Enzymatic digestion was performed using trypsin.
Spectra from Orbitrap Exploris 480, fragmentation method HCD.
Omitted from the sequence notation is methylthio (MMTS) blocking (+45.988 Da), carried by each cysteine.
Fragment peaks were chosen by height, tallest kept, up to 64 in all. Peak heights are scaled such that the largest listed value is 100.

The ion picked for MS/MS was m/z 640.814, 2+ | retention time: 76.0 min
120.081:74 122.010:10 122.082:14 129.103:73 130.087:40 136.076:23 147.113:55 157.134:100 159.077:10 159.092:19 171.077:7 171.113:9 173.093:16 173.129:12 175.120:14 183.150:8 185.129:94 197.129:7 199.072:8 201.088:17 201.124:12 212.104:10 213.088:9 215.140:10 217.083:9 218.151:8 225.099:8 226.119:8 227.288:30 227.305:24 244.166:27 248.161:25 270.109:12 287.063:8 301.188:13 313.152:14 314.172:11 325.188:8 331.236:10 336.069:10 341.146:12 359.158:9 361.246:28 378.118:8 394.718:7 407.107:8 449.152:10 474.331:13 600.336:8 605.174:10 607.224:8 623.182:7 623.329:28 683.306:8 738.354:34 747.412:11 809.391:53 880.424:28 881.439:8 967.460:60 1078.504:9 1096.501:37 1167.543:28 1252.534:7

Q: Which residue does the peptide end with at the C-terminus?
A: Lysine [K].

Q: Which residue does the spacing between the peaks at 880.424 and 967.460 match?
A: The distance between the peaks is 87.036, which fits the residue mass of serine (S), 87.032.

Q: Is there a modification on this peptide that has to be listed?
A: None to report.

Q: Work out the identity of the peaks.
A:
147.11	y1 +K
248.16	y2 +T
361.25	y3 +L
474.33	y4 +I
623.33	y5 +C
738.35	y6 +D
809.39	y7 +A
880.42	y8 +A
967.46	y9 +S
1096.50	y10 +E
1167.54	y11 +A
185.13	b2 +LA
314.17	b3 +E
129.10	y1-H2O
130.09	y1-NH3
1078.50	y10-H2O
157.13	a2
159.08	internal SA
173.09	internal AE-CO
197.13	internal LT-H2O
199.07	internal ES-H2O
201.09	internal AE
215.14	internal LT
217.08	internal ES
336.07	internal ADC
359.16	internal AESA
378.12	internal DCI
407.11	internal AADC
449.15	internal ADCI

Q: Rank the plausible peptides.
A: LAESAADCILTK
Match confidence: secure

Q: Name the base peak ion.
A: For m/z 157.134, the assignment is a2: the first 2 residues (LA), charge 1+, minus CO.